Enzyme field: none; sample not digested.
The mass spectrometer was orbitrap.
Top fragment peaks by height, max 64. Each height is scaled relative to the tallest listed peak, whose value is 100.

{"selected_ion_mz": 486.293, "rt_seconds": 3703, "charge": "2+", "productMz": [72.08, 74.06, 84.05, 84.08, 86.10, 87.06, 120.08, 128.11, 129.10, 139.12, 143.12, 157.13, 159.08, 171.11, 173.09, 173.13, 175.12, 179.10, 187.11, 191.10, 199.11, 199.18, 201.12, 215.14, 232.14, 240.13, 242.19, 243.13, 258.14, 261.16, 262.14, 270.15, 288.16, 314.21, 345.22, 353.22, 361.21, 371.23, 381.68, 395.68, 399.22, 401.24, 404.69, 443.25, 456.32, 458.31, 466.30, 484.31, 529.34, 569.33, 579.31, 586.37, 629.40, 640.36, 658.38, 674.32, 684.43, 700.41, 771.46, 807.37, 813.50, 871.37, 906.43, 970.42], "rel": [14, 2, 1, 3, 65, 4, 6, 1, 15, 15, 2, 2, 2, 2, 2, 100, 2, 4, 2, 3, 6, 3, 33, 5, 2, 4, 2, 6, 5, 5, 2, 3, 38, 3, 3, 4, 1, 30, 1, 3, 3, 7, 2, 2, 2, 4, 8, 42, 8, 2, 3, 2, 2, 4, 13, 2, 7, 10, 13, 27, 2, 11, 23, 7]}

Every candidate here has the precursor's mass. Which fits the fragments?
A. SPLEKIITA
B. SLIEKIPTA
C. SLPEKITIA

B
The counts of b and y ions that match are 1 for A, 10 for B and 2 for C.

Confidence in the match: confident, 99%
Fragment annotation:
74.06  imm. T
84.05  imm. E-18
84.08  imm. K-17
86.10  imm. L/I
171.11  PT-28 internal
173.09  y2-18
173.13  a2
191.10  y2
199.11  PT internal
201.12  b2
215.14  IE-28 internal
240.13  EK-18 internal
242.19  KI internal
243.13  IE internal
258.14  EK internal
270.15  y3-18
288.16  y3
314.21  b3
353.22  IEK-18 internal
371.23  IEK internal
401.24  y4
443.25  b4
484.31  LIEK internal
529.34  y5
640.36  y6-18
658.38  y6
684.43  b6
771.46  y7